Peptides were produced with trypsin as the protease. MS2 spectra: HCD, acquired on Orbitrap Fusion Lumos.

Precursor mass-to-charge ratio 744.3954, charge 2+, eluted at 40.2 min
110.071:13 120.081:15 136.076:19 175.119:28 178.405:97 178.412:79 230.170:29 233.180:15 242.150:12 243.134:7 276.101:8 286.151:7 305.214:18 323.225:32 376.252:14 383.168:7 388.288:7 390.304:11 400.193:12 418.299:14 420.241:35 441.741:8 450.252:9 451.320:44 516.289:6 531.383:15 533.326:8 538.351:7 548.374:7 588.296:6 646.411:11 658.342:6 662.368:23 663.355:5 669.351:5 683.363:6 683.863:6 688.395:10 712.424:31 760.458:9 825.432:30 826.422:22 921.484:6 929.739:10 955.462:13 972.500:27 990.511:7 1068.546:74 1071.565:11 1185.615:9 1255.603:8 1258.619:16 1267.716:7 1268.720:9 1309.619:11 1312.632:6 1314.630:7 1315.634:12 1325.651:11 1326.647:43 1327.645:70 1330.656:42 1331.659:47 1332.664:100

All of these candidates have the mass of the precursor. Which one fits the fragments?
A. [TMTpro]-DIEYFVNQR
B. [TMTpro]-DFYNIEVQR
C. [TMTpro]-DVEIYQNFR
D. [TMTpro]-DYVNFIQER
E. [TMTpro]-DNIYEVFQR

The answer is A. Matched b and y ions stand at 13 for A, 5 for B, 3 for C, 3 for D and 5 for E.

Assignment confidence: very strong
Ions assigned: 120.081 = imm(F); 136.076 = imm(Y); 175.119 = y1; 286.151 = y2-NH3; 305.214 = tag ion; 400.193 = y3-NH3; 420.241 = b1; 516.289 = y4; 533.326 = b2; 662.368 = b3; 663.355 = y5; 825.432 = b4; 826.422 = y6; 955.462 = y7; 972.500 = b5; 1068.546 = y8; 1071.565 = b6; 1185.615 = b7